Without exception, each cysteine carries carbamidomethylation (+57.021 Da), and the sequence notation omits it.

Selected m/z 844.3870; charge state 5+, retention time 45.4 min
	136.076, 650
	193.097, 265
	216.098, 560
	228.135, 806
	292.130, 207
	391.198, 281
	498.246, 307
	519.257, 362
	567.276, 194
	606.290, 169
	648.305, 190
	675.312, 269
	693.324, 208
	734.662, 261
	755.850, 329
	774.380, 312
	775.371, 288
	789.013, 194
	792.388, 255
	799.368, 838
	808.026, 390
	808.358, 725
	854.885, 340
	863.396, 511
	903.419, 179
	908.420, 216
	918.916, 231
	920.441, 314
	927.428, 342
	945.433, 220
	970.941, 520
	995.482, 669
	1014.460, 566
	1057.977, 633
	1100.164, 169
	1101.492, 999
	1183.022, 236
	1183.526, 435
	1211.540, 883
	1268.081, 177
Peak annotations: 995.482 y8; 498.246 y8++; 648.305 y10++; 755.850 y12++; 799.368 y13++; 863.396 y14++; 927.428 y15++; 970.941 y16++; 1014.460 y17++; 1057.977 y18++; 1101.492 y19++; 734.662 y19+++; 1183.022 y20++; 789.013 y20+++; 1211.540 y21++; 808.026 y21+++; 1268.081 y22++; 908.420 y24+++; 228.135 b2; 391.198 b3; 519.257 b4; 606.290 b5; 693.324 b6; 792.388 b7; 920.441 b8; 854.885 y14-NH3++; 918.916 y15-NH3++; 675.312 b6-H2O; 774.380 b7-H2O; 775.371 b7-NH3; 903.419 b8-NH3; 216.098 int(QS); 292.130 int(YQ); 136.076 imm. Y; 808.358 y21+++ 13C; 1183.526 y20++ 13C
ID: LNYQSSVQGSSQSQSTLGYSSSSQQSSQYHPSHQAHRY selected as M+1
Probability correct: 0.90
Mods: none
Share of listed intensity explained: 95%
Cleavages seen: 21 of 37
Protein's organism: Homo sapiens

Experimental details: Organism(s): Homo sapiens. Peptides were fragmented with HCD.